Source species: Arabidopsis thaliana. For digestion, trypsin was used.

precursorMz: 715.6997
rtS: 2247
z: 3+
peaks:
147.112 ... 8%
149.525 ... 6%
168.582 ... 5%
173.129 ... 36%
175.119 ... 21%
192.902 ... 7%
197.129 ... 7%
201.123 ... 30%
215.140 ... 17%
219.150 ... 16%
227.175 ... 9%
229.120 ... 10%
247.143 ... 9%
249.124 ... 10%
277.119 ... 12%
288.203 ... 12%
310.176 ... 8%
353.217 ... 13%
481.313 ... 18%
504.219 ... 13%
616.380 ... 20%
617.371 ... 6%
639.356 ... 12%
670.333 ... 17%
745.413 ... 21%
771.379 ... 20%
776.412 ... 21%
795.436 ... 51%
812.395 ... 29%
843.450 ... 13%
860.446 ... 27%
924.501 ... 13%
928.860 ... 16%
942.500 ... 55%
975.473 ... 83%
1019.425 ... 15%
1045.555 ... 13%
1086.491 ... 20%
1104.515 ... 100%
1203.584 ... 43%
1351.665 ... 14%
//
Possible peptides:
1) EGGAKPVGVFVEDDENTILR, near certain, 99%
Elemental formula: C93H149N25O33; Monoisotopic mass: 2144.0750 Da; Mass error: +1.1 ppm; Explained intensity: 66%; Backbone bonds with an ion: 9 of 19; Measured neutral mass: 2144.077 Da
Peak assignments:
ion	m/z
y1 +R	175.119
y2 +L	288.203
y5 +NTI	616.380
y6 +E	745.413
y7 +D	860.446
y8 +D	975.473
y9 +E	1104.515
y10 +V	1203.584
b9	795.436
b10 +F	942.500
y9-H2O	1086.491
b10-H2O	924.501
int. PV	197.129
int. VE-CO	201.123
int. TI	215.140
int. VF-CO	219.150
int. IL	227.175
int. VE	229.120
int. VF	247.143
int. PVGV	353.217